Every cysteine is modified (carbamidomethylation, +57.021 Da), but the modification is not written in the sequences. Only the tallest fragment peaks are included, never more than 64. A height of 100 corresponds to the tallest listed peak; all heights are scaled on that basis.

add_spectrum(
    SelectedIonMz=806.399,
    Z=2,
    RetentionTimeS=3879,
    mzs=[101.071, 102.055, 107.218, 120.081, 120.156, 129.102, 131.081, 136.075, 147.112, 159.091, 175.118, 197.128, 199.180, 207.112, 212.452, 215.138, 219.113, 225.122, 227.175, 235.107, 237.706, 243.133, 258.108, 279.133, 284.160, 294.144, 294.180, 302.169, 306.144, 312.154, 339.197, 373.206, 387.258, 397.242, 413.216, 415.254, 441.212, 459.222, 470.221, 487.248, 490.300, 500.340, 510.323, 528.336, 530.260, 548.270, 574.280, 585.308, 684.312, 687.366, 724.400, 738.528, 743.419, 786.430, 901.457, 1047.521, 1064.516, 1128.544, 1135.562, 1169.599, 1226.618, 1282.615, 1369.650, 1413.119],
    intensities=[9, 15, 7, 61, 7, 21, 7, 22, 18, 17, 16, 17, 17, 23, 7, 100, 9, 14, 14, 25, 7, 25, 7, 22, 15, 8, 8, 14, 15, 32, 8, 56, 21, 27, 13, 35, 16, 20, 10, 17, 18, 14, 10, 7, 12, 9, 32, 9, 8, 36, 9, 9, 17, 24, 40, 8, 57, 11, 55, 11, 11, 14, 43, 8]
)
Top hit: EISFAYDVLSNPEK, probability 99%
Modified residues: none | Elemental formula: C73H110N16O25 | Calculated monoisotopic mass: 1610.7828 Da | Matched intensity: 64%
Marked peaks:
- y1, 147.112
- y3, 373.206
- y4, 487.248
- y5, 574.280
- y6, 687.366
- y7, 786.430
- y8, 901.457
- y9, 1064.516
- y10, 1135.562
- y11, 1282.615
- y12, 1369.650
- b2, 243.133
- b5, 548.270
- y1-H2O, 129.102
- y4-NH3, 470.221
- b2-H2O, 225.122
- b3-H2O, 312.154
- b4-H2O, 459.222
- b5-H2O, 530.260
- a1, 102.055
- a2, 215.138
- a3, 302.169
- internal SF-CO, 207.112
- internal FA, 219.113
- internal SF, 235.107
- internal SFA, 306.144
- immonium F, 120.081
- immonium Y, 136.075

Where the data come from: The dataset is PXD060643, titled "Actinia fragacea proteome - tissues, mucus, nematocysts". Taxonomy: Actinia fragacea. Sample details: material: nematocysts; extract: SDT buffer protein extract, trypsin digest. The enzyme used for digestion was trypsin. Data were collected on Q Exactive HF.